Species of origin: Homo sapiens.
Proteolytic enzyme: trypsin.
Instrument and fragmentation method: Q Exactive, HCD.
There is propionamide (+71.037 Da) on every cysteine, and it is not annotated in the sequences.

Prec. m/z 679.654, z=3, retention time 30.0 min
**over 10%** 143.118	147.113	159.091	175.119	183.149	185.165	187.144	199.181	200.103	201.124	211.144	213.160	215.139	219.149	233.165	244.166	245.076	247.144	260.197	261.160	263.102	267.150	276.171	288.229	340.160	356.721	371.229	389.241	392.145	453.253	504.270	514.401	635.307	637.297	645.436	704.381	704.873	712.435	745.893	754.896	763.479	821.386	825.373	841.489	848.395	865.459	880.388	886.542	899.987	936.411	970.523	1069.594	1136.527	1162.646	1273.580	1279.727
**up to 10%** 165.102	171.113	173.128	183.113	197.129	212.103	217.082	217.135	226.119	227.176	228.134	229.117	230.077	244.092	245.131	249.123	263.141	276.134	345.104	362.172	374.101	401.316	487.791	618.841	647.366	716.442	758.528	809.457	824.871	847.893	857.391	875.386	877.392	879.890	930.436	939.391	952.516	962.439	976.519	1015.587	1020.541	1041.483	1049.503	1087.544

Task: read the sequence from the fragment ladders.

The precursor is at m/z 679.654, its charge is 3+, and its neutral mass is 2035.940 Da.

y ions, from the C-terminus, starting at water plus a proton (19.018):
y1 147.113: +128.095 = K
y2 260.197: +113.084 = L/I
y3 389.241: +129.044 = E
y4 504.270: +115.029 = D
y5 635.307: +131.037 = M
y6 821.386: +186.079 = W
y7 936.411: +115.025 = D
y8 1049.503: +113.092 = L/I
y9 1136.527: +87.024 = S
y10 1273.580: +137.053 = H
Difference between MH+ and the last y ion: 763.37 = a gap of unknown composition

These steps get as far as {763.37}HSLDWMDELK, leaving the gaps open. Any L could be I.

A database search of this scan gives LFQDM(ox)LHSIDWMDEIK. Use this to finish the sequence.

763.37 = LFQDM(ox)L (calculated 763.357)
Total: 2035.938 Da calculated, 2035.940 Da from the precursor.

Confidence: near certain
Marked peaks:
m/z 147.113: y1
m/z 159.091: Imm-W
m/z 233.165: a2
m/z 260.197: y2
m/z 261.160: b2
m/z 371.229: y3-H2O
m/z 389.241: y3
m/z 504.270: y4
m/z 635.307: y5
m/z 637.297: y10++
m/z 821.386: y6
m/z 824.871: b13++
m/z 825.373: b13++ 13C
m/z 879.890: y14-H2O++
m/z 880.388: b14-H2O++
m/z 930.436: y15-CH4SO++
m/z 936.411: y7
m/z 962.439: y15++
m/z 1049.503: y8
m/z 1136.527: y9
m/z 1273.580: y10